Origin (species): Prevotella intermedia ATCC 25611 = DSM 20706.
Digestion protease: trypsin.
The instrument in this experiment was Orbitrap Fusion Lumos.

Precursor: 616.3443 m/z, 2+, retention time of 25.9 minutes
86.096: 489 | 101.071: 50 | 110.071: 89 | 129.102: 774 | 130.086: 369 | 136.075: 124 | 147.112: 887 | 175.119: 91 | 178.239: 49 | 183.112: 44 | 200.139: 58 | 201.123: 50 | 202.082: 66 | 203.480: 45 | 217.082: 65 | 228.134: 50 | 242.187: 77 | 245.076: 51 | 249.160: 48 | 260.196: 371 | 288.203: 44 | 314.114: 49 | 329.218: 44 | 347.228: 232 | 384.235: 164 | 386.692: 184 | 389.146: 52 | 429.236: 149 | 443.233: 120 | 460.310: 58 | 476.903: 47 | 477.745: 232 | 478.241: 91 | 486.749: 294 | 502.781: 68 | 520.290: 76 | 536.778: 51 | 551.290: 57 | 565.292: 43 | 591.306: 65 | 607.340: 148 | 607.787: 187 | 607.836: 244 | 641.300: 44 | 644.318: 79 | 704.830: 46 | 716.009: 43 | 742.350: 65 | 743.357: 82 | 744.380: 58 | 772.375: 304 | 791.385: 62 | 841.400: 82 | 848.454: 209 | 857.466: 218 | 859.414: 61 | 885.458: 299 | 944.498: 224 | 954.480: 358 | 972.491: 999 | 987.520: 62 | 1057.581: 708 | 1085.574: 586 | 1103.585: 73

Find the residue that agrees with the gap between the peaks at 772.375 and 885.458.
The residue mass of leucine or isoleucine (L/I) is 113.084, which matches the gap of 113.083.

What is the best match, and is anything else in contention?
#1 LNRP[Oxidation]M[Oxidation]QLSIK	90%

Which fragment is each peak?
{"Imm-L/I": 86.096, "Imm-Q": 101.071, "y1-H2O+": 129.102, "y1-NH3+": 130.086, "y1+": 147.112, "int(LS-H2O)": 183.112, "a2+": 200.139, "int(LS)": 201.123, "b2+": 228.134, "y2-H2O+": 242.187, "y2+": 260.196, "y3-H2O+": 329.218, "y3+": 347.228, "b3+": 384.235, "b6++": 386.692, "int(P[Oxidation]M[Oxidation]Q)": 389.146, "b7++": 443.233, "y4+": 460.310, "b8-H2O++": 477.745, "b8-NH3++": 478.241, "b8++": 486.749, "y8++": 502.781, "y9-NH3++": 551.290, "precursor-H2O++": 607.340, "precursor-NH3++": 607.836, "b5+": 644.318, "a6+": 744.380, "b6+": 772.375, "y7+": 848.454, "a7+": 857.466, "b7+": 885.458, "a8+": 944.498, "b8-H2O+": 954.480, "b8+": 972.491, "y8-NH3+": 987.520, "a9+": 1057.581, "b9+": 1085.574}

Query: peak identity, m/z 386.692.
The identity of the m/z 386.692 peak is b6++: the first 6 residues (LNRPMQ), charge 2+.

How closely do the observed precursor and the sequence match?
Computed m/z 616.3450, giving -1.1 ppm error.